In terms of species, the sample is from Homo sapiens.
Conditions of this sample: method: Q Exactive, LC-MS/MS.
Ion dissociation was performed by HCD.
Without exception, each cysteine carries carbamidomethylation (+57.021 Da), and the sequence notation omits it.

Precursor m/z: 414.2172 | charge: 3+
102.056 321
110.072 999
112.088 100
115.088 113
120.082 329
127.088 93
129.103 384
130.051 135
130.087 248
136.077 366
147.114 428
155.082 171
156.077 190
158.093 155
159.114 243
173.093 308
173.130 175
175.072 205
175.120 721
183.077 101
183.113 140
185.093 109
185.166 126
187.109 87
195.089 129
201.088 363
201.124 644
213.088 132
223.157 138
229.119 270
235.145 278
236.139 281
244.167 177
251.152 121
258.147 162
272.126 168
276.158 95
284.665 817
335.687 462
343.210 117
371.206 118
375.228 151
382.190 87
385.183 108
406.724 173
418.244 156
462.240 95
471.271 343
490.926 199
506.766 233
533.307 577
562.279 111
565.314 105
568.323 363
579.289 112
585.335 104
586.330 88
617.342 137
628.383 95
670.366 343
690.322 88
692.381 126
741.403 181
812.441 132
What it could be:
#1 VEAEAAHGTVTR (99%)
PTMs: none; Formula: C51H85N17O19; Monoisotopic mass: 1239.6208 Da; Mass error: +7.2 ppm; Intensity explained: 41%; Backbone bonds with an ion: 6 of 11; Source protein: Isocitrate dehydrogenase [NADP] cytoplasmic (IDH1, O75874); Location: 303-314; Species: Homo sapiens; Precursor neutral mass: 1239.630 Da; Order not fixed by the main ion series: V1-E2, A3-E4, G8-T11
Interpreted peaks: 102.06: imm E | 110.07: imm H | 112.09: imm R-17 | 158.09: y1-17 | 175.12: y1 | 201.12: a2 | 229.12: b2 | 258.15: internal-GTV | 272.13: internal-AEA | 335.69: y6^2 | 371.21: y7^2 | 406.72: y8^2 | 462.24: y9-18^2 | 506.77: y10^2 | 533.31: y5 | 562.28: y11-18^2 | 670.37: y6 | 690.32: b7-18 | 741.40: y7 | 812.44: y8